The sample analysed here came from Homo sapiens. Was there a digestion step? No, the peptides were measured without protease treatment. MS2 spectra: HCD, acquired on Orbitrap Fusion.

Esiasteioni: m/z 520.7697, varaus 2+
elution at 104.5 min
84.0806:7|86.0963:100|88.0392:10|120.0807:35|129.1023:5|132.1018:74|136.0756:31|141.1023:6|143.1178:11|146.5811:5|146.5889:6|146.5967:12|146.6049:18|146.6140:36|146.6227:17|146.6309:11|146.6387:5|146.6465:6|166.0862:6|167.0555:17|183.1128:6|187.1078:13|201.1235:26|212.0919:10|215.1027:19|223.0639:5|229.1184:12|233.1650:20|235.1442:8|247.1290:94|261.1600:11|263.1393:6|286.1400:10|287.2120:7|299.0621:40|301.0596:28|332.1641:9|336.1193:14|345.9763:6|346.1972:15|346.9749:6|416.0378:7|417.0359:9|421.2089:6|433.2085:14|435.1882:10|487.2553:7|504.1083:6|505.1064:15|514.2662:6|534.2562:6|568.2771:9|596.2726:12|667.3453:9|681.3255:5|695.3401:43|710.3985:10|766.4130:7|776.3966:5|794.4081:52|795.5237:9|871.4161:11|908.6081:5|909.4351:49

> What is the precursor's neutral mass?
1039.525 Da, which is the difference m/z − 1.00728 multiplied by 2.

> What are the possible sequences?
#1 FLGDYVVDL (confidence 99%)

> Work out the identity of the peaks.
imm L/I 86.10, y2 247.13, y1 132.10, b7 794.41, b8 909.44, b6 695.34, imm F 120.08, imm Y 136.08, a2 233.17, int VD 215.10, y3 346.20, int GDY 336.12, b4 433.21, int VD-CO 187.11, b5 596.27, y2-H2O 229.12, b2 261.16, int GDYV 435.19, imm D 88.04, int LGD 286.14, a5 568.28, a6 667.35, int YV-CO 235.14, a7 766.41, int YV 263.14, b7-H2O 776.40

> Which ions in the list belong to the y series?
y1, y2 and y3.